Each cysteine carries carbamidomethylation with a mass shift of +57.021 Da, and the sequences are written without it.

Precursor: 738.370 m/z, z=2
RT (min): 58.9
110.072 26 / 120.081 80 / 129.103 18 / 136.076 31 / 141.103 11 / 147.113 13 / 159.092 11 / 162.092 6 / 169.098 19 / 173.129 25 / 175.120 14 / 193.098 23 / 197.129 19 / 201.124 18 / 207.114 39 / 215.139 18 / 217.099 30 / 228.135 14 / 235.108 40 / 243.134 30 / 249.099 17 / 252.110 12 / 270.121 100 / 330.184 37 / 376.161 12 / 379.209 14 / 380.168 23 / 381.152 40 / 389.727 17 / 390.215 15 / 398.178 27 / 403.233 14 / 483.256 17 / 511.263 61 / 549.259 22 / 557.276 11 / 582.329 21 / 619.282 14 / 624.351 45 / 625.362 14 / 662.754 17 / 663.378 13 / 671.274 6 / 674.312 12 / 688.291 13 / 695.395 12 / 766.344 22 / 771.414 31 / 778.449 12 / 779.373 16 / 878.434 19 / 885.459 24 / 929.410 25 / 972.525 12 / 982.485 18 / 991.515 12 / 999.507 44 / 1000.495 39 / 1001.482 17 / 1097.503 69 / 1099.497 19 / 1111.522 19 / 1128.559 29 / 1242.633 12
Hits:
1) FSLENNFLLQHN, confident
Protein match: Signal transducer and activator of transcription 1-alpha/beta (STAT1, P42224) | Residues: 71-82 | Taxon: Homo sapiens | Measured neutral mass: 1474.725 Da
Ion assignments:
110.072 → imm(H)
120.081 → imm(F)
173.129 → int SL-CO
201.124 → int SL
207.114 → a2
215.139 → int LE-CO
217.099 → b2-H2O
235.108 → b2
243.134 → int LE
252.110 → y2-H2O
270.121 → y2
330.184 → b3-H2O
376.161 → int NNF
379.209 → int LQH
380.168 → y3-H2O
381.152 → y3-NH3
398.178 → y3
511.263 → y4
624.351 → y5
688.291 → b6-NH3
771.414 → y6
885.459 → y7
982.485 → y8-NH3
999.507 → y8
1111.522 → y9-NH3
1128.559 → y9

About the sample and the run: Sample from Homo sapiens. Fragmented by HCD.